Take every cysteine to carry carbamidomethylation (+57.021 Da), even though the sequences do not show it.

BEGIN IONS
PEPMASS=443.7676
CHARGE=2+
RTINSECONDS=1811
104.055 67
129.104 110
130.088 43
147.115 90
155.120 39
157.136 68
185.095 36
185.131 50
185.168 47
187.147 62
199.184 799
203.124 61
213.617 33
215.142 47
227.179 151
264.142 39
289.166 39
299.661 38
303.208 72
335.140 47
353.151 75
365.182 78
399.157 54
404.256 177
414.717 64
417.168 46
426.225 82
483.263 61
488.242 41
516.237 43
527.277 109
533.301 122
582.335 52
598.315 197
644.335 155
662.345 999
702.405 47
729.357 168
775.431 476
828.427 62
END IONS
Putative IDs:
1. LAAIAHYK	80%
Neutral mass: 885.521 Da
Peaks accounted for: y1+ = 147.115, a2+ = 157.136, b2+ = 185.131, y6+ = 702.405, y1-NH3+ = 130.088

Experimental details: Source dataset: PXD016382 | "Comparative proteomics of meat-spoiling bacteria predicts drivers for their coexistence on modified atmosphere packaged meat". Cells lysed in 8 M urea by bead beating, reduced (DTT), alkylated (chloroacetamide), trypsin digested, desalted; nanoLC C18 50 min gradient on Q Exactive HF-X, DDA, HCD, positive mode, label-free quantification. Experimental condition: material: bacterial cells; medium: meat simulation medium; time: exponential growth phase. enzyme=trypsin. Instrument: Q Exactive HF-X (fragmentation by HCD).